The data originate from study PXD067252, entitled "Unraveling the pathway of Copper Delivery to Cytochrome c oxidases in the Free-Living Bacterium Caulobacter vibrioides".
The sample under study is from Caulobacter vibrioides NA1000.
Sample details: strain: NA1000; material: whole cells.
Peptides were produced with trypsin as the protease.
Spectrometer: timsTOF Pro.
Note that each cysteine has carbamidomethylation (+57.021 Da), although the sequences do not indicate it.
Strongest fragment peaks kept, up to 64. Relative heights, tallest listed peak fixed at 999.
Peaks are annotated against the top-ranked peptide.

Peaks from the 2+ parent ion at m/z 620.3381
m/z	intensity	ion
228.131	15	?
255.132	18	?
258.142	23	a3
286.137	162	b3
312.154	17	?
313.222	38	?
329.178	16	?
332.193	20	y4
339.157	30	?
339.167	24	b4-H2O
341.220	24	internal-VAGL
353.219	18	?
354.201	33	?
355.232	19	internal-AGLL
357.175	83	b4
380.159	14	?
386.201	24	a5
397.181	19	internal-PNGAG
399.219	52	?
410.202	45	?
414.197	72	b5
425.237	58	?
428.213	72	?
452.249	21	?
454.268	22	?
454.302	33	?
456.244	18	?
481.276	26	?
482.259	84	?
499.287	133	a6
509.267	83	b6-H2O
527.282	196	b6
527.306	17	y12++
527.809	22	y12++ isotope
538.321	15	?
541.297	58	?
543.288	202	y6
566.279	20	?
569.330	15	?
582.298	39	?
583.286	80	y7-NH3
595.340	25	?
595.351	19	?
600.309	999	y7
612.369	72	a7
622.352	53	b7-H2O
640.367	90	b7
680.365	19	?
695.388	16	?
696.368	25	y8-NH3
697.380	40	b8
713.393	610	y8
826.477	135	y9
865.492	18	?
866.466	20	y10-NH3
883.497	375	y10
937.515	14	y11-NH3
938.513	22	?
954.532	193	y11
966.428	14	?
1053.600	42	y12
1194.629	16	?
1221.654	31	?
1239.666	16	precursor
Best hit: GEVAGLLGPNGAGK, confident
Modifications: none
Formula: C53H90N16O18
Theoretical neutral mass: 1238.6619 Da
Precursor mass error: -0.2 ppm
Backbone bonds with an ion: 8 of 13
Protein's organism: Caulobacter vibrioides
Measured neutral mass: 1238.662 Da